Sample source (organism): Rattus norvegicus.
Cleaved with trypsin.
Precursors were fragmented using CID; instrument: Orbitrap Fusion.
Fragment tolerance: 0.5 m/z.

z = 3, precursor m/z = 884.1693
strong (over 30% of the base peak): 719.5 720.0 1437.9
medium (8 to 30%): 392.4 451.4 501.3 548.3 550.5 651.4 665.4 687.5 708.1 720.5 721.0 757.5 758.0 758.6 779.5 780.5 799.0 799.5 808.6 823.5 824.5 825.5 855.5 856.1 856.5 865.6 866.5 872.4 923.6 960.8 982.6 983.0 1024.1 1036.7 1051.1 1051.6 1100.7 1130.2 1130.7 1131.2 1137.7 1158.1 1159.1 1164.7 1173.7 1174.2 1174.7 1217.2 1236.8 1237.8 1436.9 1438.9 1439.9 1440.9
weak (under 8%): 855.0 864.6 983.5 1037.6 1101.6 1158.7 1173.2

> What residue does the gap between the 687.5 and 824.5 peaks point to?
With a residue mass of 137.1, histidine (H) matches the gap of 137.0.

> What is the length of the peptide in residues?
Number of residues: 18.

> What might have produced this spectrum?
- (+304.21)-SPSELFAQHIVTIVHHVK(+304.21), 0.99

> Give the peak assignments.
{"y17^2": 1130.2, "y4": 824.5, "y3": 687.5, "b9^2": 651.4, "y8": 1236.8, "b12-18^2 or y11-18^2": 799.0, "b11^2": 757.5, "a3": 548.3, "b10^2": 708.1, "b8": 1164.7, "y6": 1036.7, "y2": 550.5, "b15^2": 983.0, "y1": 451.4, "y7": 1137.7, "y5": 923.6, "b16^2": 1051.1, "y4 13C": 825.5, "y8 13C": 1237.8, "b17^2": 1100.7, "b13-18^2": 855.5, "b1": 392.4, "b13^2": 864.6, "y6 13C": 1037.6}

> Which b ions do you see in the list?
b1, b8, b9, b10, b11, b13, b15, b16 and b17.

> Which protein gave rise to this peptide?
Thyroid hormone receptor-associated protein 3 (Thrap3, Q5M7V8), residues 619 to 636; number of other genes with the same peptide: 1.